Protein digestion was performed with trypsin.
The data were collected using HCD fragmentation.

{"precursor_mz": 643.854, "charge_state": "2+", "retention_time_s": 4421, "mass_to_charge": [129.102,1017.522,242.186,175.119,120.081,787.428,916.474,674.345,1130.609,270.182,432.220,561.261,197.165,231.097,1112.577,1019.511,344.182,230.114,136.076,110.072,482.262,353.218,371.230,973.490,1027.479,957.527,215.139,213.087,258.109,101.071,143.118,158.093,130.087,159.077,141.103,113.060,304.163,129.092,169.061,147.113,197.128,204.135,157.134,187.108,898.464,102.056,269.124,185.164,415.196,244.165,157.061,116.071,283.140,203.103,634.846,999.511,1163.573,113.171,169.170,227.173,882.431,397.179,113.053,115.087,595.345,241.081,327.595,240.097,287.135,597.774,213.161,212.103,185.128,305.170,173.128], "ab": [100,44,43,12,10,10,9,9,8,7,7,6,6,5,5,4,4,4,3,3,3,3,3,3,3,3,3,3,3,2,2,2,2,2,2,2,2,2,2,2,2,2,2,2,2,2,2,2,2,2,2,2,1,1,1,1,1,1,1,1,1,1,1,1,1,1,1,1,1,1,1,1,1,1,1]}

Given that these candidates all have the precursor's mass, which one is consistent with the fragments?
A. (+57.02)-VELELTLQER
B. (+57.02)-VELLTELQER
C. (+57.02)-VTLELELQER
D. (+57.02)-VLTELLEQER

Choice D ((+57.02)-VLTELLEQER). How many b and y ions match? 5 for A, 6 for B, 9 for C and 12 for D.

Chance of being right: 0.85
Labelled peaks: immonium Q = 101.071, immonium E = 102.056, a1 = 129.102, y1-NH3 = 158.093, y1 = 175.119, int(LT-H2O) = 197.128, int(TE-CO) = 203.103, int(TE-H2O) = 213.087, int(LT) = 215.139, int(LL) = 227.173, int(EQ-CO) = 230.114, int(TE) = 231.097, int(EQ-H2O) = 240.097, a2 = 242.186, int(EQ) = 258.109, b2 = 270.182, y2-NH3 = 287.135, y2 = 304.163, int(LTE) = 344.182, b3-H2O = 353.218, b3 = 371.230, y3-NH3 = 415.196, y3 = 432.220, b4-H2O = 482.262, y4 = 561.261, b5-H2O = 595.345, precursor-H2O++ = 634.846, y5 = 674.345, y6 = 787.428, y7-H2O = 898.464, y7 = 916.474, y8-H2O = 999.511, y8 = 1017.522, b9 = 1112.577, y9 = 1130.609